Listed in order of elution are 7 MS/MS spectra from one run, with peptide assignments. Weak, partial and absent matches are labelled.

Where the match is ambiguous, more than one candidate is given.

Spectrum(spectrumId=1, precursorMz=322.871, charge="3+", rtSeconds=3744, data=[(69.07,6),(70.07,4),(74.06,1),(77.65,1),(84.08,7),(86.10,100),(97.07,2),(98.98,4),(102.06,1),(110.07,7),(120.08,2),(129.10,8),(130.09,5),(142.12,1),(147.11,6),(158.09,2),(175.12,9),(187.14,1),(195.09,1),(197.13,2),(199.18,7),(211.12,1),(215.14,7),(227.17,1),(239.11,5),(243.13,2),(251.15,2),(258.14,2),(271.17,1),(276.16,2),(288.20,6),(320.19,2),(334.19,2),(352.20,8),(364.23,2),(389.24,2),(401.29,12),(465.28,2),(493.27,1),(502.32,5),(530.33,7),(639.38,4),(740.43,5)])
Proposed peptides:
1. IITHLLEK | 99%
Matched intensity: 77% | Bond coverage: 6 of 7
Matched peaks: 74.06: y1++, 84.08: imm. K-NH3, 86.10: imm. L/I, 102.06: imm. E, 110.07: imm. H, 129.10: y1-H2O, 130.09: y1-NH3, 147.11: y1, 187.14: int IT-CO, 197.13: int IT-H2O, 199.18: a2, 211.12: int TH-CO, 215.14: int IT, 227.17: b2, 239.11: int TH, 243.13: int LE, 251.15: int HL, 258.14: y2-H2O, 276.16: y2, 320.19: y5++, 334.19: int ITH-H2O, 352.20: int ITH, 364.23: int HLL, 389.24: y3, 465.28: b4, 493.27: int HLLE, 502.32: y4, 639.38: y5, 740.43: y6

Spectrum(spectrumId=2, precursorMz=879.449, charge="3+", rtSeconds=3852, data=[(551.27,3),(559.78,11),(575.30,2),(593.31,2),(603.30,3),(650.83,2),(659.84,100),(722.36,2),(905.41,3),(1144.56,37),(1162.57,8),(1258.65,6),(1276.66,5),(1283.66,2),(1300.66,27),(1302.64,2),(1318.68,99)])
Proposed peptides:
1. STRLVNWSC[Carbamidomethyl]TLNSAISDIEVDKK | 60%
Matched peaks: 603.30: b10++, 650.83: b11-H2O++, 659.84: b11++, 1300.66: b11-H2O, 1318.68: b11

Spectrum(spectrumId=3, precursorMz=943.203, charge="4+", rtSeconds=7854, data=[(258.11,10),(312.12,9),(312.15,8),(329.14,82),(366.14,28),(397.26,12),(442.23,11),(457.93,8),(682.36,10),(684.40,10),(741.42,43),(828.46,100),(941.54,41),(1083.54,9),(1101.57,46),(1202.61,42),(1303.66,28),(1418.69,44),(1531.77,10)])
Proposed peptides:
1. AQELSYTSATTTDQHGLAEFSIDTTC[Carbamidomethyl]ISGSSLHIK | 90%
Matched intensity: 89% | Bond coverage: 12 of 34
Matched peaks: 258.11: int QE, 312.12: b3-NH3, 329.14: b3, 397.26: y3, 442.23: b4, 684.40: y6, 741.42: y7, 828.46: y8, 941.54: y9, 1101.57: y10, 1202.61: y11, 1303.66: y12, 1418.69: y13, 1531.77: y14

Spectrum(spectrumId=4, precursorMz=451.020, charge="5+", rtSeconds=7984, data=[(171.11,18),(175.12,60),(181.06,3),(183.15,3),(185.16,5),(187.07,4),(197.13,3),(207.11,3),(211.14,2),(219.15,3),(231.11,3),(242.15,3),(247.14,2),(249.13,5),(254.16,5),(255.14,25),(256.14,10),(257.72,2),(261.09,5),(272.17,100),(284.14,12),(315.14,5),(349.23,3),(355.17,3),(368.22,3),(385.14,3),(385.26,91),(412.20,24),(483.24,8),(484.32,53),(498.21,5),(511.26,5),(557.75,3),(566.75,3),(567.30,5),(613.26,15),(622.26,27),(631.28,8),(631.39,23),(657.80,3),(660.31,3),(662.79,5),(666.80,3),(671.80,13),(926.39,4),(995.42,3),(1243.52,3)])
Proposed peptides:
1. ESGEKEEHSFTVMEFVLPR | 90%
Matched intensity: 73% | Bond coverage: 6 of 18
Matched peaks: 175.12: y1, 183.15: int LP-CO, 187.07: int GE, 211.14: int LP, 219.15: int FV-CO, 231.11: int VM, 247.14: int FV, 249.13: int FT, 254.16: y2-H2O, 255.14: y2-NH3, 261.09: int ME, 272.17: y2, 385.14: b4-H2O, 385.26: y3, 484.32: y4, 498.21: b9-H2O++, 622.26: b11-H2O++, 631.39: y5, 671.80: b12-H2O++, 926.39: b8, 1243.52: b11-H2O

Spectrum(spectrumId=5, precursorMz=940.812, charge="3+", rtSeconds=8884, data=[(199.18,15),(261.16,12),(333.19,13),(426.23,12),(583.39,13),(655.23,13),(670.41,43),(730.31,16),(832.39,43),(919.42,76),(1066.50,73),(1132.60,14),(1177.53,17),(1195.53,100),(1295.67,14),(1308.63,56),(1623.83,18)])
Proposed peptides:
1. ILKDLSPQDQFNLIEFSGEANQWK | 90%
Matched intensity: 87% | Bond coverage: 8 of 23
Matched peaks: 199.18: a2, 333.19: y2, 426.23: int LSPQ, 583.39: b5, 670.41: b6, 730.31: int PQDQFN, 832.39: y7, 919.42: y8, 1066.50: y9, 1177.53: y10-H2O, 1195.53: y10, 1308.63: y11

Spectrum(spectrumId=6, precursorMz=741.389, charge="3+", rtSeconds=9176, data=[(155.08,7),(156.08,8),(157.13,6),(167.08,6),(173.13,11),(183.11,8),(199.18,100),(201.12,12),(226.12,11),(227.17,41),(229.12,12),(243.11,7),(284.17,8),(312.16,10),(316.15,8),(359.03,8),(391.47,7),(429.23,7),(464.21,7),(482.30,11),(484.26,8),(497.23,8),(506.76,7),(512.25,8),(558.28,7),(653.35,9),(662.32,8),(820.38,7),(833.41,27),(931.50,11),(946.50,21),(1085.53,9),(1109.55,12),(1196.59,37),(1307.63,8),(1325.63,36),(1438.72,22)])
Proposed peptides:
1. IIESLDLLESYLSENNNKK | 90%
Matched intensity: 67% | Bond coverage: 7 of 18
Matched peaks: 173.13: int SL-CO, 183.11: int SL-H2O, 199.18: a2, 201.12: int SL, 227.17: b2, 229.12: int LD, 316.15: int SLD, 653.35: b6-H2O, 833.41: y7, 946.50: y8, 1109.55: y9, 1196.59: y10, 1307.63: y11-H2O, 1325.63: y11, 1438.72: y12

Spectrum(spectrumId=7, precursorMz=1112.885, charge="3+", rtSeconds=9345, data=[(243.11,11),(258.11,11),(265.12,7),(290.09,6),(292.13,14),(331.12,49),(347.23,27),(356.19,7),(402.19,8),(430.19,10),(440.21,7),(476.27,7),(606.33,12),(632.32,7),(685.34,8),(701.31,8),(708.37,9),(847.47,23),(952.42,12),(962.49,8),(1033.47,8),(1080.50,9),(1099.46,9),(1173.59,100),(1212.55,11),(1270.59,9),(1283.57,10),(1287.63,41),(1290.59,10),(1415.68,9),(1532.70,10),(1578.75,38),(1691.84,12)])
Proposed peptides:
1. LGSTC[Carbamidomethyl]LASGWGSINQLIYQNPNDLQC[Carbamidomethyl]VSIK | 90%
Matched intensity: 69% | Bond coverage: 13 of 29
Matched peaks: 243.11: int NQ, 292.13: int YQ, 347.23: y3, 356.19: int INQ, 440.21: int PNDL, 606.33: y5, 632.32: b6, 685.34: b7-H2O, 847.47: y7, 962.49: y8, 1033.47: b10, 1173.59: y10, 1270.59: y11-NH3, 1287.63: y11, 1290.59: b13, 1415.68: y12, 1532.70: b15, 1578.75: y13, 1691.84: y14

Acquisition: The sample was digested using trypsin. Instrument: Q Exactive Plus.